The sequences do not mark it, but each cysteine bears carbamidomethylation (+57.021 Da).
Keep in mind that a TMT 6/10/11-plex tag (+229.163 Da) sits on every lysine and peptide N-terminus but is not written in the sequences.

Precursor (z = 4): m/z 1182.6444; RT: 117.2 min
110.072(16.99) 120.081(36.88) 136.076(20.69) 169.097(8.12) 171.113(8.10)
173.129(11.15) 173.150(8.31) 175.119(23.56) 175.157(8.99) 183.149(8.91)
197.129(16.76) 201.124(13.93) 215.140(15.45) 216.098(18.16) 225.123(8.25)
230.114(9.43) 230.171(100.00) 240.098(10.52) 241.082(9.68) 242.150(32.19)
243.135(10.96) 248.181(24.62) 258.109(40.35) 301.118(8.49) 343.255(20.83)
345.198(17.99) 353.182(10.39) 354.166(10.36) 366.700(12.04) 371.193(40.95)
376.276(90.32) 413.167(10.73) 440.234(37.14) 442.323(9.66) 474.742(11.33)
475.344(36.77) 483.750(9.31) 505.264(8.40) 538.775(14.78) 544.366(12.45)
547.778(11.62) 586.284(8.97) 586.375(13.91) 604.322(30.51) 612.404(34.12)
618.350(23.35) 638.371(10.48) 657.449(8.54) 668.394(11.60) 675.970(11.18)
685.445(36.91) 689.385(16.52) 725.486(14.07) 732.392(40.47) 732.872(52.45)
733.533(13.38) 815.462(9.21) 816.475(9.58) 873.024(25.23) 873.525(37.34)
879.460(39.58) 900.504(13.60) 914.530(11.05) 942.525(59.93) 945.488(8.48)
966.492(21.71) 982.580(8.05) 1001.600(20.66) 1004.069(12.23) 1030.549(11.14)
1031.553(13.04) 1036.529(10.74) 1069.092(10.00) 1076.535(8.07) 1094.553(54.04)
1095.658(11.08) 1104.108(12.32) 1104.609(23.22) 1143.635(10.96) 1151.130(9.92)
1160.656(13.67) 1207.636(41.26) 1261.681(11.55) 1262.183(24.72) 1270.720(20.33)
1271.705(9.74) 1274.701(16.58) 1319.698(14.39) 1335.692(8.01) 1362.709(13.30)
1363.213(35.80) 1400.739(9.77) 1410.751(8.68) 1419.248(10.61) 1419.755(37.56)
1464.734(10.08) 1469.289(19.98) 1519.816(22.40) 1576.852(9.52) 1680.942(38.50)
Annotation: 376.28 is y1, 475.34 is y2, 612.40 is y3, 725.49 is y4, 1001.60 is y6, 1274.70 is y9, 816.48 is y10^2, 873.02 is y11^2, 1004.07 is y13^2, 1104.11 is y15^2, 1160.66 is y16^2, 1261.68 is y18^2, 1362.71 is y20^2, 1419.25 is y21^2, 505.26 is b2, 618.35 is b3, 732.39 is b4, 879.46 is b5, 966.49 is b6, 1094.55 is b7, 1207.64 is b8, 1335.69 is b9, 1464.73 is b10, 1410.75 is y21-17^2, 668.39 is b4-64, 815.46 is b5-64, 1030.55 is b7-64, 1076.54 is b7-18, 1143.64 is b8-64, 1400.74 is b10-64, 353.18 is int(LQE-18), 371.19 is int(LQE), 586.38 is int(DLK), 110.07 is imm. H, 120.08 is imm. F, 230.17 is tag ion, 873.53 is y11^2 isotope, 1031.55 is b7-64 isotope, 1104.61 is y15^2 isotope, 1262.18 is y18^2 isotope, 1363.21 is y20^2 isotope
Best match: M[+15.9949]QLNFSQLQELLTVLSDSDIAEFDLKGTDFELHVK
Match confidence: strong, 90%
Lower-ranked matches: none found
PTMs: oxidation on M1
Explained intensity: 50%
Bonds covered: 23 of 34
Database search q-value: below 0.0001
Protein: Biotin carboxyl carrier protein of acetyl-CoA carboxylase (accB, Q54761)
Protein positions: 1-35
Precursor neutral mass: 4726.548 Da

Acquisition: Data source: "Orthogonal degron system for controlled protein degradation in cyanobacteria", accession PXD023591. Organism(s): Synechococcus elongatus PCC 7942 = FACHB-805. Experimental condition: strain: PCC 7942; method: TMT labelling, nanoLC-MS/MS Q Exactive HF-X, HCD DDA; mixed conditions: uninduced, 2 h induced, 4 h induced degron system (3 replicates each). Protein cleavage by trypsin.